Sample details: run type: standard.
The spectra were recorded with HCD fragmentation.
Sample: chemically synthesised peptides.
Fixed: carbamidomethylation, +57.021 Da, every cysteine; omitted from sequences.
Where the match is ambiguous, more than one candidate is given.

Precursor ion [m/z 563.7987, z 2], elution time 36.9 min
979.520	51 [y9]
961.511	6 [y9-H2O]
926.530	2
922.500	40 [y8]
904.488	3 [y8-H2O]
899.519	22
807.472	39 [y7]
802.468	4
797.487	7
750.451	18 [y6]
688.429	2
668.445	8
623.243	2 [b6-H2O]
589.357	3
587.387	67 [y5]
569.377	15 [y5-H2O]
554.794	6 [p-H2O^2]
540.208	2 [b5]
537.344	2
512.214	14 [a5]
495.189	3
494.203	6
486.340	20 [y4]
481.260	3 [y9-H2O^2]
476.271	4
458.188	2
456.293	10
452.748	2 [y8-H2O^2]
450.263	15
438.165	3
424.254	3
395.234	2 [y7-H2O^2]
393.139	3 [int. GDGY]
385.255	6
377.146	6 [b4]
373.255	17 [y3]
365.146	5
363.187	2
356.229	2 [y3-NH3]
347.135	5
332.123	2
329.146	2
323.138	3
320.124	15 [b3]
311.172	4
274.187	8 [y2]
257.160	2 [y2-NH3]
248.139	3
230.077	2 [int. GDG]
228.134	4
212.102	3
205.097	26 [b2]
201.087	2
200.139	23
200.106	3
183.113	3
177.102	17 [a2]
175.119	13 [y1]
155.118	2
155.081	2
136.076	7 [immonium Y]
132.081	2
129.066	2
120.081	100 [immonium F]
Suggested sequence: FGDGYTIVVR
Chance of being right: 99%
Elemental formula: C52H79N13O15
Calculated mass: 1125.5819 Da
Precursor mass error: +0.9 ppm
Share of listed intensity explained: 74%
Backbone bonds with an ion: 9 of 9
Neutral mass: 1125.583 Da